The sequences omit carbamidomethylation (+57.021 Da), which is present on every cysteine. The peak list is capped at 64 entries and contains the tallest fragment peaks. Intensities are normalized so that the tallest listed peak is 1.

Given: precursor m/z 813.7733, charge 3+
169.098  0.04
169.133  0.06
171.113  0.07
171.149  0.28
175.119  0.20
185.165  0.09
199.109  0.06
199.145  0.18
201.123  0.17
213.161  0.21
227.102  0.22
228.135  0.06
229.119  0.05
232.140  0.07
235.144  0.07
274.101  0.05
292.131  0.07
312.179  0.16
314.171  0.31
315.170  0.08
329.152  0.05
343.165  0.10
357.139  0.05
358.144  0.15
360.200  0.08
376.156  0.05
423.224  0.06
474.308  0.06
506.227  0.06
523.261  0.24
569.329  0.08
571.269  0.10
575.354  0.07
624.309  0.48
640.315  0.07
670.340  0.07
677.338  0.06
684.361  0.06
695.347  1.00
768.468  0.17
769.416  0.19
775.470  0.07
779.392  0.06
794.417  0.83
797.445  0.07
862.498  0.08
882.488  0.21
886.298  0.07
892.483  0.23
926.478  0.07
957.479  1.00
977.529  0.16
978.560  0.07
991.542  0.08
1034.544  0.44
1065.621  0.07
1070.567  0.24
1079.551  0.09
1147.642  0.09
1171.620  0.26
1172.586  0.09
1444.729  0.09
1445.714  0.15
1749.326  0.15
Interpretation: VVDIDGGLLLSGETLYVATYQGR [almost certain]
Mods: none; Chemical formula: C109H175N27O36; Intensity explained: 64%; Cleavages seen: 16 of 22; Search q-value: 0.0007; Neutral mass: 2438.298 Da; Residues the ladder does not order: I4-G7, S11-E13
Identified fragments: y6 = 695.347, y8 = 957.479, y7 = 794.417, y5 = 624.309, b3 = 314.171, a2 = 171.149, y10 = 1171.620, y9 = 1070.567, y4 = 523.261, y16^2+ = 892.483, b9 = 882.488, y1 = 175.119, b8 = 769.416, b2 = 199.145, internal LS = 201.123, y13 = 1444.729, y3 = 360.200, y2 = 232.140, internal GL = 171.113, internal YQ = 292.131, y12-18^2+ = 670.340, y4-17 = 506.227, y14^2+ = 779.392, y6-18 = 677.338, internal GGL = 228.135, internal DI = 229.119, internal SGE = 274.101

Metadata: The sample was digested using trypsin. Run on Q Exactive.